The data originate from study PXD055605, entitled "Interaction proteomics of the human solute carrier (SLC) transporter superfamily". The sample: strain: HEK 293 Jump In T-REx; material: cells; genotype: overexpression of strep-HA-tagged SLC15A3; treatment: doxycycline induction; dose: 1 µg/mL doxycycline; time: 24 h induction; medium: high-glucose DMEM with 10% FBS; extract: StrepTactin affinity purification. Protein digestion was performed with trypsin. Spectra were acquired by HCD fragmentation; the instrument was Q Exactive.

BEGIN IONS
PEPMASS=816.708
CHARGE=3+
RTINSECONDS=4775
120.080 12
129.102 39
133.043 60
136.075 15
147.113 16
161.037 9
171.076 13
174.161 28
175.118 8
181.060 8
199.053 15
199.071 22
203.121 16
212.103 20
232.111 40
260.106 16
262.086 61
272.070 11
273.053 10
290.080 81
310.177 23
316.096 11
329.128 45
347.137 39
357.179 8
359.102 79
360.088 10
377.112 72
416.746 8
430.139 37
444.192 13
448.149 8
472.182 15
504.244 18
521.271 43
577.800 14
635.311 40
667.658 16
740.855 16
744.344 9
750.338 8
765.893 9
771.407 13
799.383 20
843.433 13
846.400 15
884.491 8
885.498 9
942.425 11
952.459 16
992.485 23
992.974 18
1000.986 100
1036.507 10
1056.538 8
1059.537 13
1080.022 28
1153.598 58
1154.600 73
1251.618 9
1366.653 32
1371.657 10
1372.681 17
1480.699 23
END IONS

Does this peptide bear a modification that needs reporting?
Yes. Modification(s): carbamidomethylation on C1, carbamidomethylation on C7 and deamidation on Q11.

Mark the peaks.
129.10: y1-18, 133.04: a1, 136.08: Y immonium, 147.11: y1, 212.10: int NP, 262.09: a2, 272.07: b2-18, 290.08: b2, 310.18: y2, 359.10: b3-18, 377.11: b3, 430.14: b4-18, 448.15: b4, 504.24: y4-17, 521.27: y4, 635.31: y5, 750.34: y6, 765.89: y12^2, 846.40: y7-17, 952.46: y16^2, 992.49: y17-17^2, 1000.99: y17^2, 1036.51: y18^2, 1059.54: y9, 1080.02: y19^2

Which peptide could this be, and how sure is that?
C(cam)ESAPGC(cam)GVWQ(deam)RPVIDNPNYK
Match probability: 90%

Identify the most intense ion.
That peak, m/z 1000.986, is y17^2: the last 17 residues (PGCGVWQRPVIDNPNYK), charge 2+.

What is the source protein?
Calnexin (CANX, P27824), residues 360 to 380.